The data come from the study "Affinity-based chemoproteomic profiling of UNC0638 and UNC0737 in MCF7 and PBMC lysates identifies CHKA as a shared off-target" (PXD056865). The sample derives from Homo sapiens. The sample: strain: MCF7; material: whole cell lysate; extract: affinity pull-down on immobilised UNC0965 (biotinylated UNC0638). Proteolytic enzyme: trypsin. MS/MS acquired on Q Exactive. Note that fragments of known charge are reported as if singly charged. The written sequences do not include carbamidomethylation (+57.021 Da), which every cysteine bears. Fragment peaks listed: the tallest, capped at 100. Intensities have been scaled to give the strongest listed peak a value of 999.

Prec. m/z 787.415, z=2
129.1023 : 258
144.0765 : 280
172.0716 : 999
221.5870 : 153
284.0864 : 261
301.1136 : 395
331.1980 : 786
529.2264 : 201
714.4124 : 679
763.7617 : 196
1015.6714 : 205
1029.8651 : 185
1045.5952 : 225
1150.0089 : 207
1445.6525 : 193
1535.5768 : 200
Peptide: [Carbamyl]-QELDAFLAQALSPK (prob. 0.40)
Measured neutral mass: 1572.815 Da
Interpreted peaks:
172.0716	b1
331.1980	y3
714.4124	y7
301.1136	b2
144.0765	a1
284.0864	b2-NH3
129.1023	y1-H2O
1045.5952	y10
529.2264	b4